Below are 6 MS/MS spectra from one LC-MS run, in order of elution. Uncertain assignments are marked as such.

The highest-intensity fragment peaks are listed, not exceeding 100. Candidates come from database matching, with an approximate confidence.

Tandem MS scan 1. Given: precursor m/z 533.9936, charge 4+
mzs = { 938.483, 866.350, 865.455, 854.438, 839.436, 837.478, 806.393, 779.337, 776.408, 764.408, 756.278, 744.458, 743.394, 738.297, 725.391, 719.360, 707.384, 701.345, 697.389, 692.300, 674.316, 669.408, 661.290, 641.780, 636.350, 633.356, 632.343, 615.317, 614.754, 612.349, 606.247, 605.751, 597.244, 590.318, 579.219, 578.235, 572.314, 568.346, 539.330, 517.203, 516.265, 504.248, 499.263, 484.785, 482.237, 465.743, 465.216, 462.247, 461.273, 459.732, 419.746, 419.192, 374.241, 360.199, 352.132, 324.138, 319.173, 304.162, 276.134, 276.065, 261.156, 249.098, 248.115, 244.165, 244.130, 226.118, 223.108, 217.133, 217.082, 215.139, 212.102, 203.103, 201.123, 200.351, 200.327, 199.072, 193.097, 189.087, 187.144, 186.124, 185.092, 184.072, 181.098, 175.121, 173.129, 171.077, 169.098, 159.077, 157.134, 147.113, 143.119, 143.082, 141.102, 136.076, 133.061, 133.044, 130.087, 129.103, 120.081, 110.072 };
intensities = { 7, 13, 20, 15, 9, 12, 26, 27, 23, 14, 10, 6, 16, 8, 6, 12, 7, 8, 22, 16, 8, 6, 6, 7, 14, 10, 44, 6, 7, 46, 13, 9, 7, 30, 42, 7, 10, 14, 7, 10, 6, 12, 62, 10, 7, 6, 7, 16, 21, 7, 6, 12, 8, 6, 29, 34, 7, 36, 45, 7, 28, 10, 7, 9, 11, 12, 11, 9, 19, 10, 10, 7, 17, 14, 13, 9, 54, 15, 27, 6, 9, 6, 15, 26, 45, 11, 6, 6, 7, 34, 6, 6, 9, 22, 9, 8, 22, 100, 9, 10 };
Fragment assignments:
147.113 → y1 +K
261.156 → y2 +N
374.241 → y3 +L
461.273 → y4 +S
590.318 → y5 +E
719.360 → y6 +E
806.393 → y7 +S
756.278 → b6
614.754 → b11 2+
129.103 → y1-H2O
130.087 → y1-NH3
244.130 → y2-NH3
572.314 → y5-H2O
701.345 → y6-H2O
248.115 → b2-H2O
249.098 → b2-NH3
578.235 → b5-H2O
579.219 → b5-NH3
866.350 → b7-H2O
605.751 → b11-H2O 2+
606.247 → b11-NH3 2+
110.072 → imm. H
133.044 → imm. C(cam)
ID: QHSD[+57.0215]AC[+57.0215]KAESGVSEESLNK
How sure: 0.50
Lower-ranked matches: [+57.0215]-QHSDAC[+57.0215]KAESGVSEESLNK [0.05]
The peaks do not settle the modification site.

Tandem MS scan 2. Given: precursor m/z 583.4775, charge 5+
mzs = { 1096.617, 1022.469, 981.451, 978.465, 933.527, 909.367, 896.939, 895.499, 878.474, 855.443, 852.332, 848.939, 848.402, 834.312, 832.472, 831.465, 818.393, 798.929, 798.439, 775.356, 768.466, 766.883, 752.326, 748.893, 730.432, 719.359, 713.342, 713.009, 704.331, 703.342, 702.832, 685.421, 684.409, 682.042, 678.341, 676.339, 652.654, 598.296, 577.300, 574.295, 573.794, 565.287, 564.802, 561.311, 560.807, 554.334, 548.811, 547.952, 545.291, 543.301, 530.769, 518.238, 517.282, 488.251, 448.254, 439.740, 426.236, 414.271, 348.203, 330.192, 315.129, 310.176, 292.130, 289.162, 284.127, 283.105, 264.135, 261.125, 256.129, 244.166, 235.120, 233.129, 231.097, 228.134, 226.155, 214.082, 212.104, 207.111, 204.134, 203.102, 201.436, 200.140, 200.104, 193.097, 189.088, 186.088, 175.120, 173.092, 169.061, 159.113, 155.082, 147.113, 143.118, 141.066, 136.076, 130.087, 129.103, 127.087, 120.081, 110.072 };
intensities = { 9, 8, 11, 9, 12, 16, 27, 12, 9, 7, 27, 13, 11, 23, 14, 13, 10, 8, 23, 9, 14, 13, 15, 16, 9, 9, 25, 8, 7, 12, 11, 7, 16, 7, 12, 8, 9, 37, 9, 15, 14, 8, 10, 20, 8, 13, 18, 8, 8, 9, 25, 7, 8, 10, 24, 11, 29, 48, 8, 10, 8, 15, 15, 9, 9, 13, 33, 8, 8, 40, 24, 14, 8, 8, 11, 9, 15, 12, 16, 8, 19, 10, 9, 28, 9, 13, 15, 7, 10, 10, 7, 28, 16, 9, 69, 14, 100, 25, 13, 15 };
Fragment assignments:
147.113 → y1 +K
244.166 → y2 +P
702.832 → y11 2+
766.883 → y12 2+ +K
848.402 → y13 2+ +Y
896.939 → y14 2+ +P
598.296 → y14 3+
978.465 → y15 2+ +Y
652.654 → y15 3+
676.339 → y16 3+ +A
186.088 → b2 +AN
129.103 → y1-H2O
130.087 → y1-NH3
226.155 → y2-H2O
169.061 → b2-NH3
283.105 → b4-NH3
228.134 → int GGI
704.331 → int PYKAED
110.072 → imm. H
136.076 → imm. Y
ID: ANGGIDTEQAYPYKAEDEKC[+57.0215]HYKPK as its M+1 isotope
How sure: 0.90
Lower-ranked matches: -

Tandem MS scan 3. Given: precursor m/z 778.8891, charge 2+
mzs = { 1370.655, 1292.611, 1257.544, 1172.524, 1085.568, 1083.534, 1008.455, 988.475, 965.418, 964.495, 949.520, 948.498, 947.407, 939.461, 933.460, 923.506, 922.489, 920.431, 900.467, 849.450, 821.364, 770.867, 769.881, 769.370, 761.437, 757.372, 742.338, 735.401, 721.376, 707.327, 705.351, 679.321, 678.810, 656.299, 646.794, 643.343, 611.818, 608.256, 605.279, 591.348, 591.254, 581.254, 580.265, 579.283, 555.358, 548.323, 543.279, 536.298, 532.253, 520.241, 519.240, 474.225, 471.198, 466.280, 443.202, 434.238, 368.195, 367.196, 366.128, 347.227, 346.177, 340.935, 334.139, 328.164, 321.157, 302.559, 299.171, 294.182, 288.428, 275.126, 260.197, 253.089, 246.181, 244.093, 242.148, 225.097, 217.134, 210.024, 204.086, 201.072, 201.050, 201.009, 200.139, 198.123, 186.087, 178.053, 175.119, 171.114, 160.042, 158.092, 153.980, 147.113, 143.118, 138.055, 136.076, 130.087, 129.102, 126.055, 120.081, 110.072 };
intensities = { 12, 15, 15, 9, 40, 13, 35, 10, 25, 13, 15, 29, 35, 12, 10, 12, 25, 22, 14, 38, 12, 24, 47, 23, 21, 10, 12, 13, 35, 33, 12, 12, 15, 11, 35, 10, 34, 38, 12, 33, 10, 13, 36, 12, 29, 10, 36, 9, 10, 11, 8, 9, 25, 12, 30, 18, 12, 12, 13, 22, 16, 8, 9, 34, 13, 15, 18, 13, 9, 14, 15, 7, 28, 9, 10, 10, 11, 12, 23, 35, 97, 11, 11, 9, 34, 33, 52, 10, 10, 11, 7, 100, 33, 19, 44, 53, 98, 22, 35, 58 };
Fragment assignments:
147.113 → y1 +K
246.181 → y2 +V
347.227 → y3 +T
591.348 → y5 +PF
735.401 → y7 +GS
849.450 → y8 +N
1085.568 → y10 +HV
611.818 → y11 2+ +H
334.139 → b3 +FAD
471.198 → b4 +H
608.256 → b5 +H
707.327 → b6 +V
821.364 → b7 +N
965.418 → b9 +GS
605.279 → b11 2+ +PF
129.102 → y1-H2O
130.087 → y1-NH3
947.407 → b9-H2O
646.794 → b12-H2O 2+
443.202 → a4
580.265 → a5
769.370 → parent-H2O 2+
769.881 → parent-NH3 2+
328.164 → int PFT-H2O
346.177 → int PFT
110.072 → imm. H
120.081 → imm. F
ID: FADHHVNGSPFTVK as its M+1 isotope
How sure: 0.99
Lower-ranked matches: -

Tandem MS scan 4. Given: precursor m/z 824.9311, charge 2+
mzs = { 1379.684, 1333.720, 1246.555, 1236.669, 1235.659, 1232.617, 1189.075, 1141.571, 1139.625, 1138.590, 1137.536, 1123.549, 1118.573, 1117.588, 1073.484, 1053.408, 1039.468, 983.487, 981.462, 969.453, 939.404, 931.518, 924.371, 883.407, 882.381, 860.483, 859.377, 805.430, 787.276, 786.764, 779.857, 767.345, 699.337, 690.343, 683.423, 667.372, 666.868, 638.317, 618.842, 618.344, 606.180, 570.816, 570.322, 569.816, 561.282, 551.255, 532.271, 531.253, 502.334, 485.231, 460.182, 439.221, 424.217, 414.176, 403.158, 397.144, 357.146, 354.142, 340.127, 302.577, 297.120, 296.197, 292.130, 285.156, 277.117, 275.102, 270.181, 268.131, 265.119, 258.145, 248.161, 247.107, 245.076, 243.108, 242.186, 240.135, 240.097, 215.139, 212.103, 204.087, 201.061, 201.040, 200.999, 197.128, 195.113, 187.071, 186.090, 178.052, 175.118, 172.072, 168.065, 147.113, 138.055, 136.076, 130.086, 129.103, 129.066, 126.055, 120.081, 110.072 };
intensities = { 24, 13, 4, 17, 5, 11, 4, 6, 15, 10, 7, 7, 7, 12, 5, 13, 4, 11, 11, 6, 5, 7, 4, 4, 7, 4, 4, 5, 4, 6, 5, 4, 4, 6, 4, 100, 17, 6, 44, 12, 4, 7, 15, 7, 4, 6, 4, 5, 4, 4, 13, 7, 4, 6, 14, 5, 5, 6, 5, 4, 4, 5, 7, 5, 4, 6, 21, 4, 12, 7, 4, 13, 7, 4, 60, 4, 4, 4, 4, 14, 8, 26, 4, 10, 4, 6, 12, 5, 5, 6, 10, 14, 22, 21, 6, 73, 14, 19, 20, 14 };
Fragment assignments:
147.113 → y1 +K
502.334 → y4 +NIK
860.483 → y7 +TEQ
931.518 → y8 +A
1117.588 → y10 +GE
1232.617 → y11 +D
1379.684 → y12 +F
690.343 → y12 2+
270.181 → b2 +[+57.0215]-VL
532.271 → b4 +FD
130.086 → y1-NH3
129.103 → a1
242.186 → a2
120.081 → imm. F
ID: [+57.0215]-VLFDGEATEQNIKK
How sure: 0.65
Lower-ranked matches: -

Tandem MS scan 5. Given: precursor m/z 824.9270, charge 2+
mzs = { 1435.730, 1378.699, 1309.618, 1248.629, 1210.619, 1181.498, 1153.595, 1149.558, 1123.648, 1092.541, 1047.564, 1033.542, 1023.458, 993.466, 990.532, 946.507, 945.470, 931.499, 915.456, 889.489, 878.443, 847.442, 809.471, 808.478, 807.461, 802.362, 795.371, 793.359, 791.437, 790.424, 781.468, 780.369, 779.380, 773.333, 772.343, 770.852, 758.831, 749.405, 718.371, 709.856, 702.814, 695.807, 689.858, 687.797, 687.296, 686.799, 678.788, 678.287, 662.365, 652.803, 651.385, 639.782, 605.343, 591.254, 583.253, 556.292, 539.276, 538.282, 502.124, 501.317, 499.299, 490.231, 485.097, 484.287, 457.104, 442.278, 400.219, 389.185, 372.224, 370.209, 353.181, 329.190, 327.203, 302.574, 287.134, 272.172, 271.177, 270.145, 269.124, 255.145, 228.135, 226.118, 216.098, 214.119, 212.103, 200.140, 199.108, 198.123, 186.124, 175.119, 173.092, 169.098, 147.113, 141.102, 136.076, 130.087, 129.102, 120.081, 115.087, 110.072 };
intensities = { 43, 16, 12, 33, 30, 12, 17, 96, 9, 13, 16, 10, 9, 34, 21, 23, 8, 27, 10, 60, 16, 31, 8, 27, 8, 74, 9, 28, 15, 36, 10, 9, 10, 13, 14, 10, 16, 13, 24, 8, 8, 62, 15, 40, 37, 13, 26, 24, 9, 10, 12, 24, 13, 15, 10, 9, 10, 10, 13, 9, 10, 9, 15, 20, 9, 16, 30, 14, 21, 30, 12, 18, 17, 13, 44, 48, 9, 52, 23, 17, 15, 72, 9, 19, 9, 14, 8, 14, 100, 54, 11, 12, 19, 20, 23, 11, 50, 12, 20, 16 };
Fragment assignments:
175.119 → y1 +R
749.405 → y6
878.443 → y7 +E
993.466 → y8 +D
1092.541 → y9 +V
1149.558 → y10 +G
1248.629 → y11 +V
173.092 → b2 +AT
287.134 → b3 +N
400.219 → b4 +L
271.177 → y2-NH3
269.124 → b3-H2O
539.276 → b6-NH3
372.224 → a4
ID: ATNLVGVDETTC[+57.0215]VLR as its M+1 isotope
How sure: 0.99
Lower-ranked matches: -

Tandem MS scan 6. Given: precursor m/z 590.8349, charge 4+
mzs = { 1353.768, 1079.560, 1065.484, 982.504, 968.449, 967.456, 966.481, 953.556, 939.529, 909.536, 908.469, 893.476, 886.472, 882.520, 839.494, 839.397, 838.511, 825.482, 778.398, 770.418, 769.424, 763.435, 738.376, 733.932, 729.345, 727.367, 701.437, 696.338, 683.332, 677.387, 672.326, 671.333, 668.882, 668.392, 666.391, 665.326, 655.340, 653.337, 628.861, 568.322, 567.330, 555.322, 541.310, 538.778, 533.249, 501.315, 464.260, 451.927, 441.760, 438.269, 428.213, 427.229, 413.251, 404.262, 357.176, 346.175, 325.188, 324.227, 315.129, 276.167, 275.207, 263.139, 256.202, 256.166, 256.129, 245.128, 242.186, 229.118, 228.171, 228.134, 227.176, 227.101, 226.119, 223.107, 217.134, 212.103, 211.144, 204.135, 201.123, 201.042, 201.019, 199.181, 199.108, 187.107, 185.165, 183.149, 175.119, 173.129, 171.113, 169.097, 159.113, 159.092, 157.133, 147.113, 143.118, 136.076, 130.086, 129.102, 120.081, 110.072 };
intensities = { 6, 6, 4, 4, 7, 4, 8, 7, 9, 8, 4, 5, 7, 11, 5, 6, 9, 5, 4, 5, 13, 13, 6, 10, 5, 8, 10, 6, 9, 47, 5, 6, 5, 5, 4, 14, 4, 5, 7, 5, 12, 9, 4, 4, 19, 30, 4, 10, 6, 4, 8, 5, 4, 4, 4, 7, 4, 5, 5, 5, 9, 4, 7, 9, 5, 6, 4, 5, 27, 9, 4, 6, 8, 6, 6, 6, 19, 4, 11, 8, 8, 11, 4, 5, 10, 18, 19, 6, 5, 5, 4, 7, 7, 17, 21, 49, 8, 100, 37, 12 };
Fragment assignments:
147.113 → y1 +K
275.207 → y2 +K
701.437 → y7
909.536 → y9 +AH
555.322 → y11 2+ +TV
628.861 → y12 2+ +F
1353.768 → y13 +P
677.387 → y13 2+
451.927 → y13 3+
733.932 → y14 2+ +L
882.520 → y17 2+ +SPL
668.392 → y20 3+ +APA
228.134 → b2 +IN
357.176 → b3 +E
428.213 → b4 +A
683.332 → b7 +PAS
893.476 → b9 +PL
129.102 → y1-H2O
130.086 → y1-NH3
668.882 → y13-NH3 2+
665.326 → b7-H2O
655.340 → a7
256.129 → int PAS
315.129 → int NEA
324.227 → int PLL
346.175 → int PFT
653.337 → int PFTVAH
110.072 → imm. H
120.081 → imm. F
ID: INEAPASPLLPFTVAHGGQAIKK as its M+1 isotope
How sure: 0.99
Lower-ranked matches: -

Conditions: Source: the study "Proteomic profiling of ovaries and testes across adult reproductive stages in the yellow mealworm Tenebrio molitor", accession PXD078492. The analysed material came from Tenebrio molitor. Sample conditions: material: ovary; time: 1 days post-eclosion. Protease: trypsin. Fragmentation by HCD; spectra measured on Q Exactive HF.